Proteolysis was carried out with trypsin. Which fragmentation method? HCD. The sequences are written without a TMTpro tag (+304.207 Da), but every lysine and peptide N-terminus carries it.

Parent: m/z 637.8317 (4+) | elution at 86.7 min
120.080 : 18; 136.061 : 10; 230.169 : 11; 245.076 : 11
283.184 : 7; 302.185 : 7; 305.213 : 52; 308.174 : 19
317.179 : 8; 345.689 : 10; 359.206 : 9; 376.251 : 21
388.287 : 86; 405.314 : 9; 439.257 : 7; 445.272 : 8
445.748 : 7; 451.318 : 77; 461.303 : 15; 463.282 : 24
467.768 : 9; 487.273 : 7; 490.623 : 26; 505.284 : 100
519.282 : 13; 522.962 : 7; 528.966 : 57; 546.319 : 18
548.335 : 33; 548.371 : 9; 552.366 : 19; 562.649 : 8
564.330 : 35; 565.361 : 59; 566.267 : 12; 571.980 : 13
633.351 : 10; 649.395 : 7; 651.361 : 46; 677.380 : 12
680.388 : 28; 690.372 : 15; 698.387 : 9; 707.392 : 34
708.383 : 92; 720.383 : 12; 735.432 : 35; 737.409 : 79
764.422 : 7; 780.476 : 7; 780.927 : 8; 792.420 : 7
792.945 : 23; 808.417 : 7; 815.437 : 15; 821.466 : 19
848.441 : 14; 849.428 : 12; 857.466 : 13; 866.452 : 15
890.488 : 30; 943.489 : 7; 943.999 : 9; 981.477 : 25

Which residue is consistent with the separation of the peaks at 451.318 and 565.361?
Observed 114.043, residue mass 114.043, matched to asparagine (N).

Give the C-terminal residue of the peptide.
Lysine, symbol K.

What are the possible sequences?
ASTSGLS(ph)FKDEGDNK [high]

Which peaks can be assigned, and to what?
immonium F = 120.080; internal DE = 245.076; y2²⁺ = 283.184; tag ion = 305.213; b1 = 376.251; b2-H2O = 445.272; y1 = 451.318; b2 = 463.282; b3-H2O = 546.319; y2-NH3 = 548.335; b3 = 564.330; y2 = 565.361; b4-H2O = 633.351; b4 = 651.361; internal KDE = 677.380; y3 = 680.388; b5-H2O = 690.372; y7-H2O²⁺ = 698.387; y7²⁺ = 707.392; b5 = 708.383; y4-NH3 = 720.383; b9-H3PO4²⁺ = 735.432; y4 = 737.409; y8²⁺ = 780.927; b10-H3PO4²⁺ = 792.945; y9-H3PO4²⁺ = 815.437; b6 = 821.466; y5-H2O = 848.441; y5-NH3 = 849.428; b11-H3PO4²⁺ = 857.466; y5 = 866.452; b7-H3PO4 = 890.488; b13-H3PO4²⁺ = 943.489; y12-H3PO4²⁺ = 943.999; y6 = 981.477

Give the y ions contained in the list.
y1, y2, y3, y4, y5, y6, y7 and y8.

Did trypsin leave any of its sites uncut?
n = 1; after K9.